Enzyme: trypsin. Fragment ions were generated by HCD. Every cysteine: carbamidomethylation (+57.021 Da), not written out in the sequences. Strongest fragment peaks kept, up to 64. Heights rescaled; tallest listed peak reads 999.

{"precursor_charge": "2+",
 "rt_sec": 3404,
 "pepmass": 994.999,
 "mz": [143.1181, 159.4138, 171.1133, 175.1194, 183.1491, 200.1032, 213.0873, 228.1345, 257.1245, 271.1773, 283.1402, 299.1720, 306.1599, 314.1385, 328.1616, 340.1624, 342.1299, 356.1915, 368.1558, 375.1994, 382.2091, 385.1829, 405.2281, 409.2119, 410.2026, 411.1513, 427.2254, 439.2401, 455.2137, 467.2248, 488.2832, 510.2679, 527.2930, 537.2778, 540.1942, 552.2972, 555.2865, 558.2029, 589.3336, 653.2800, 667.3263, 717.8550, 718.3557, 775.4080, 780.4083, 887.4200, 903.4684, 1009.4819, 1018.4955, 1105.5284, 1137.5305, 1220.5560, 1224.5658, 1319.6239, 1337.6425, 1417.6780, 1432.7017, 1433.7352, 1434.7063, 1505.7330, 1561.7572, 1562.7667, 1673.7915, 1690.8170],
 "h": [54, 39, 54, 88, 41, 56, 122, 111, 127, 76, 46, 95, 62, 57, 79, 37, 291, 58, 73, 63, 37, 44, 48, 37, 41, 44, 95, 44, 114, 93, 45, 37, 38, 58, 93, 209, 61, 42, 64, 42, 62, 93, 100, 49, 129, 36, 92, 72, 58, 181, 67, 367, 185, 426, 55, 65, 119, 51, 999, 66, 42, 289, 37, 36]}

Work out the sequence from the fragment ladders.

The precursor appears at m/z 994.999 with charge 2+; its neutral mass is 1987.983 Da.

y series | from C-terminus | start H2O + H+ (19.018):
y1 175.1194: +156.1016 = R
y2 306.1599: +131.0405 = M
y3 405.2281: +99.0682 = V
y4 552.2972: +147.0691 = F
y5 667.3263: +115.0291 = D
y6 780.4083: +113.0820 = L/I
y8 1009.4819: +229.0736 = tentatively D + N, order unknown
y9 1137.5305: +128.0486 = Q
y10 1224.5658: +87.0353 = S
y11 1337.6425: +113.0767 = L/I
y12 1434.7063: +97.0638 = P
y13 1505.7330: +71.0267 = A
y14 1562.7667: +57.0337 = G
y15 1690.8170: +128.0503 = Q
From the last y ion to the whole peptide (MH+): 298.17 = an unread stretch

The b ladder begins at 1.007 (a proton) and is read from the N-terminus:
b2 171.1133: +170.1060 = tentatively A + V, or G + L/I, order unknown
b3 228.1345: +57.0212 = G
b4 299.1720: +71.0375 = A
b5 427.2254: +128.0534 = Q
b 555.2865: +128.0611 = tentatively Q, or A + G, order unknown

What the steps support is <170.1060>GAQGAPLSQ<229.0736>LDFVMR; they leave the rest open. Read L as L or I.

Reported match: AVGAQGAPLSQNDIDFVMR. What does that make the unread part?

AV weighs 170.106, for the gap of 170.1060.
ND weighs 229.070, for the gap of 229.0736.
Peptide mass: 1987.979 Da (calculated).

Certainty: very strong, 99%
Explained peaks: y1 (175.1194); y2 (306.1599); y3 (405.2281); y4 (552.2972); y5 (667.3263); y6 (780.4083); y8 (1009.4819); y9 (1137.5305); y10 (1224.5658); y11 (1337.6425); y12 (1434.7063); y12++ (717.8550); y13 (1505.7330); y14 (1562.7667); y15 (1690.8170); b2 (171.1133); b3 (228.1345); b4 (299.1720); b5 (427.2254); b7 (555.2865); y12-NH3 (1417.6780); y15-NH3 (1673.7915); b5-NH3 (410.2026); b6-NH3 (467.2248); b7-H2O (537.2778); a2 (143.1181); a4 (271.1773); a7 (527.2930); internal AQ (200.1032); internal GAQ (257.1245); internal AQGA (328.1616); internal VGAQ (356.1915); y12++ isotope (718.3557)
Likely co-fragmented peptide: ESPDEIVDSDQWTLAER [z=2] - y3 (375.1994); y4 (488.2832); b5 (558.2029); y5 (589.3336); y6 (775.4080); y7 (903.4684); y8 (1018.4955); y9 (1105.5284); y10 (1220.5560); y11 (1319.6239); y12 (1432.7017); y13 (1561.7572)